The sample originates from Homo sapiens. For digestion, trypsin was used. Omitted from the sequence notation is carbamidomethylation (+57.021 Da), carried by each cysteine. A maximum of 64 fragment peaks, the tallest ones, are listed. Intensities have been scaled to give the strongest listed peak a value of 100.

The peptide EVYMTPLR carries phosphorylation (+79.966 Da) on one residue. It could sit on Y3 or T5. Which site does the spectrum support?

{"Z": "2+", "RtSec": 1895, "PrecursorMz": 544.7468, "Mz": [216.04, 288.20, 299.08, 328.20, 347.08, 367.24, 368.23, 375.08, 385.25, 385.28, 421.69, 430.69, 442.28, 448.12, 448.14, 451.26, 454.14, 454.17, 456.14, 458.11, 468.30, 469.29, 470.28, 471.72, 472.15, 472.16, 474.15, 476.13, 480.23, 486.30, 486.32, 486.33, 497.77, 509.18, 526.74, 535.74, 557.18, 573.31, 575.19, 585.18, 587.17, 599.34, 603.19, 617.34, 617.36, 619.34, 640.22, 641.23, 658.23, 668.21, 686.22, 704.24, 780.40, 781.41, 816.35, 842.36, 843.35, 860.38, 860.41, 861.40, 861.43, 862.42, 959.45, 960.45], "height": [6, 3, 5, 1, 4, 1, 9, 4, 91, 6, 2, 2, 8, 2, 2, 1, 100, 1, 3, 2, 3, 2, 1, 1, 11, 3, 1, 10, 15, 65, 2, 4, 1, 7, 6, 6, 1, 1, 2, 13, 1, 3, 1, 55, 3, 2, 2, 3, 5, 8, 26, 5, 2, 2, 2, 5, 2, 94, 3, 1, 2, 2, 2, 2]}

b3 at 472.15, y4 at 486.30 and y5 at 617.34 will fit Y3 but will not fit T5. So it is Y3: EVY(+79.97)MTPLR.

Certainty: 99%
Fragment matches: 288.20 is y2, 347.08 is internal-Y(+79.97)M-CO, 367.24 is y3-H2O, 368.23 is y3-NH3, 375.08 is internal-Y(+79.97)M, 385.25 is y3, 421.69 is y6-H2O^2+, 430.69 is y6^2+, 454.14 is b3-H2O, 468.30 is y4-H2O, 471.72 is y7-NH3^2+, 472.15 is b3, 474.15 is internal-VY(+79.97)M, 480.23 is y7^2+, 486.30 is y4, 535.74 is prec-H2O^2+, 575.19 is a4, 585.18 is b4-H2O, 599.34 is y5-H2O, 603.19 is b4, 617.34 is y5, 686.22 is b5-H2O, 704.24 is b5, 842.36 is y6-H2O, 843.35 is y6-NH3, 860.38 is y6, 959.45 is y7